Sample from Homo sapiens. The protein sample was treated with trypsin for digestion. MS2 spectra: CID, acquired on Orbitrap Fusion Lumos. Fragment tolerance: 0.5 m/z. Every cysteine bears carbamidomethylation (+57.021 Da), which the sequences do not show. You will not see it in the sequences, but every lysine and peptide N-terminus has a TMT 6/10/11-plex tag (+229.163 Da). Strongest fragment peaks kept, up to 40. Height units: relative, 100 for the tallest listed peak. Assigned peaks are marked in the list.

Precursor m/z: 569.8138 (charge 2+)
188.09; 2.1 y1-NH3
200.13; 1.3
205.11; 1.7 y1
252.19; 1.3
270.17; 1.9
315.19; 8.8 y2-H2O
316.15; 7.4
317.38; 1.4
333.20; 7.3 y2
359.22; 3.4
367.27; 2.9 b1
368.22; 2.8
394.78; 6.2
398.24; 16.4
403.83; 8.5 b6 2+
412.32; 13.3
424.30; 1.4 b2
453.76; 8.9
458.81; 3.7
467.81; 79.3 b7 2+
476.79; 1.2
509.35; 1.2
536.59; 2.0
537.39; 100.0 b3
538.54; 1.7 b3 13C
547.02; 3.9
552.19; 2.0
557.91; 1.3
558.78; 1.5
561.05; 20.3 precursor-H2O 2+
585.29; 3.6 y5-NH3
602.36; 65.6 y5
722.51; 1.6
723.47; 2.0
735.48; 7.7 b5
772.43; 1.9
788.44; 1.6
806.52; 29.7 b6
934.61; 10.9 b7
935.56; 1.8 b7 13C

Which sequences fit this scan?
{"HGIPTAQW": 0.99}

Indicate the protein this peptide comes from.
Trifunctional purine biosynthetic protein adenosine-3 (GART, P22102), residues 117 to 124.